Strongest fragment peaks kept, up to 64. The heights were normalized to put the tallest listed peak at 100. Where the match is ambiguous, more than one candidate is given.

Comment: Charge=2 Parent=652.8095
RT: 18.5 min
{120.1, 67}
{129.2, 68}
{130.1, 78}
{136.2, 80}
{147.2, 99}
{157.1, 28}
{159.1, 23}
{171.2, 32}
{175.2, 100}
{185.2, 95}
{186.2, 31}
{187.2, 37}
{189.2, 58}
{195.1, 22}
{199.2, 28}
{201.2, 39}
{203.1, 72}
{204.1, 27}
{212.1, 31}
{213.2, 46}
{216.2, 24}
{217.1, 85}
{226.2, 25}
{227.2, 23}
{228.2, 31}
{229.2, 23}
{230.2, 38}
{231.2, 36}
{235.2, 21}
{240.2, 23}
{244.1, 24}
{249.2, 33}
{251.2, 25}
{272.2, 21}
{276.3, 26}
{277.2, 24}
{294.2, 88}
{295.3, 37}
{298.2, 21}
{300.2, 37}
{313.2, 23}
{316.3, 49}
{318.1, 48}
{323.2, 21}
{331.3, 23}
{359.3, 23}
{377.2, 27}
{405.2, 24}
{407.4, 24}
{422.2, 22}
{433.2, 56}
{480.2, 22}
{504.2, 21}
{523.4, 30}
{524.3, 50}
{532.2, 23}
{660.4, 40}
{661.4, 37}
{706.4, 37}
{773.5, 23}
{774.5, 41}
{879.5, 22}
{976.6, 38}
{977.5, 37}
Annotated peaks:
- 147.2: y1
- 294.2: y2
- 422.2: y3
- 523.4: y4
- 660.4: y5
- 773.5: y6
- 203.1: b2
- 318.1: b3
- 433.2: b4
- 532.2: b5
- 129.2: y1-H2O
- 276.3: y2-H2O
- 300.2: b3-H2O
- 175.2: a2
- 504.2: a5
- 405.2: y3-NH3 or a4
- 120.1: imm F
ID: DSDDVLHTQFK - 99%
Monoisotopic mass: 1303.6044 Da
Precursor mass error: +0.0 ppm
Matched intensity: 34%
Order taken from the database: D1-S2

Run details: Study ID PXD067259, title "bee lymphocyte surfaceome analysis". Derived from Apis mellifera. Conditions of this sample: material: hemocytes; extract: cell-surface tryptic shaving peptides. The protease here was trypsin. Instrument: Orbitrap Exploris 240 (fragmentation by HCD). Fragment masses are of low resolution, good to about 0.5 m/z.